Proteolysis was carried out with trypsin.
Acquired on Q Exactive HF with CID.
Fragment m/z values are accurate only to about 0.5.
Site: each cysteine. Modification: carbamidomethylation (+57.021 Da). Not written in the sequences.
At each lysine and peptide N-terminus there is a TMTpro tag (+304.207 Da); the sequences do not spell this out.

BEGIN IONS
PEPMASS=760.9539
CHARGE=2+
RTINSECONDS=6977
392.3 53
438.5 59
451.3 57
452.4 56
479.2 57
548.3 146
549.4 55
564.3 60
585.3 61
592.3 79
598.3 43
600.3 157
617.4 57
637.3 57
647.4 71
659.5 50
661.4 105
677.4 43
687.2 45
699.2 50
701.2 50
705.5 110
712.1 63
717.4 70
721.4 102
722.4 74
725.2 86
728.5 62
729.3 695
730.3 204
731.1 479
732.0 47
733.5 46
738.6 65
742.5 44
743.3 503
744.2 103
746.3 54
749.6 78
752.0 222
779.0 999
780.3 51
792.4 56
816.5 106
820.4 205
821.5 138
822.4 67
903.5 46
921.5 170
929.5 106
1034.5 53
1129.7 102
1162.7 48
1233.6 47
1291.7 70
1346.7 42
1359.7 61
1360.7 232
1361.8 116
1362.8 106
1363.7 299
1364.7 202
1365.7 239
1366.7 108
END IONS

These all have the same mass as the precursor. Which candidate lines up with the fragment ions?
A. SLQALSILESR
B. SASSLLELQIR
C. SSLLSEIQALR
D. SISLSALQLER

It's C: SSLLSEIQALR.

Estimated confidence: almost certain
Fragment matches: 392.3 is b(1), 451.3 is a(2), 479.2 is b(2), 564.3 is a(3), 592.3 is b(3), 600.3 is y(5), 677.4 is a(4), 705.5 is b(4), 729.3 is y(6), 730.3 is y(6) 13C, 752.0 is precursor-H2O(2+), 792.4 is b(5), 816.5 is y(7), 903.5 is b(6)-H2O, 921.5 is b(6), 929.5 is y(8), 1034.5 is b(7), 1129.7 is y(10), 1162.7 is b(8), 1233.6 is b(9), 1346.7 is b(10)